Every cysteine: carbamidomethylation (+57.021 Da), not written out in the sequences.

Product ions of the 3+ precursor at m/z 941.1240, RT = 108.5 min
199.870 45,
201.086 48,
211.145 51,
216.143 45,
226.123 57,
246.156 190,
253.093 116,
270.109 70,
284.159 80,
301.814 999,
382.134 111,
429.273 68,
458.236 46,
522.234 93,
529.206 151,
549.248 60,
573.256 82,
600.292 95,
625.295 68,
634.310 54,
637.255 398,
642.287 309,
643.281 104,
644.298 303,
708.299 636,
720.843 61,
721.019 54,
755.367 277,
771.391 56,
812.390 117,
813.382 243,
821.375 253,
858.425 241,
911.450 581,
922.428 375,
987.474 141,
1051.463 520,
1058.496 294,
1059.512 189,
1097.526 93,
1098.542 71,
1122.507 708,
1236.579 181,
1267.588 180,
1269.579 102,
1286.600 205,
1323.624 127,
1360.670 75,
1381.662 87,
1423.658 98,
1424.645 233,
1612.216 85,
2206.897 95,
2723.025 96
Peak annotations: y2 (246.156), y4 (522.234), y5 (637.255), y6 (708.299), y7 (821.375), y8 (922.428), y9 (1051.463), y10 (1122.507), y13 (1423.658), b2 (253.093), b3 (382.134), b4 (529.206), b5 (642.287), b6 (755.367), b7 (812.390), b8 (911.450), b10 (1097.526), y4-CH4SO (458.236), y6-CH4SO (644.298), y8-CH4SO (858.425), y9-CH4SO (987.474), b12-H2O (1267.588), b12-H2O²⁺ (634.310), int AE (201.086)
Ranked matches:
#1 DHEFILGVADTSITSLAETLADM(ox)EAR | secure
Modifications: oxidation on M23; Elemental formula: C120H193N31O45S; Monoisotopic mass: 2820.3488 Da; Share of listed intensity explained: 60%; Bonds covered: 17 of 25; Observed mass: 2820.350 Da; Residues whose order the peaks leave open: D1-H2, A9-D10, T11-I13, T14-L16, M23-E24, A25-R26

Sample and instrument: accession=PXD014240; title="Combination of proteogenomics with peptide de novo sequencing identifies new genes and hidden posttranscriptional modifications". Sample from Sordaria macrospora. Experimental condition: strain: R19027 (wild type); genotype: wild type; genome: PRJNA391581; material: mycelium; time: 7 days; medium: BMM liquid medium; method: trypsin digestion, pH 8. The proteins underwent trypsin digestion.